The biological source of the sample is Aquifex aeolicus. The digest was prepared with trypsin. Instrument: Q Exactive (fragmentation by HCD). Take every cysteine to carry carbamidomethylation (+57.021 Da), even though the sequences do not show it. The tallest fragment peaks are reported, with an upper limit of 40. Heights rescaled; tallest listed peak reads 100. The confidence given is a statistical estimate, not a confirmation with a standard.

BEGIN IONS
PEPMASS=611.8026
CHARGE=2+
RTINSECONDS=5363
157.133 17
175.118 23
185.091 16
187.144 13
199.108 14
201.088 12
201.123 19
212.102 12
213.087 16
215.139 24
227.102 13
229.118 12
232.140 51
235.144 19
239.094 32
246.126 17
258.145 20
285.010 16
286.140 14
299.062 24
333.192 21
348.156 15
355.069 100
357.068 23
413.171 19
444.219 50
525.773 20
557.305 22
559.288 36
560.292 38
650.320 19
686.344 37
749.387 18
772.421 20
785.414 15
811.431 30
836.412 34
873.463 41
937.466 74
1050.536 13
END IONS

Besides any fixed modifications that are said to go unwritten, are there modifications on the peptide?
Yes: oxidation on M8.

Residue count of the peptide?
Length: 11 residues.

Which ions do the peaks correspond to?
- 258.145: a3
- 286.140: b3
- 525.773: y9++
- 650.320: y5
- 749.387: y6
- 772.421: y7-CH4SO
- 836.412: y7
- 873.463: y8-CH4SO
- 937.466: y8
- 1050.536: y9

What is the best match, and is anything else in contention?
1. DGITSVQM[+15.9949]DIK [99%]
Likely co-fragmented peptide: GGITQHIGASQVELPDGR, 3+, precursor 612.32. Ions: y1 175.118, y2 232.140, y4 444.219, y5 557.305, y6 686.344, y7 785.414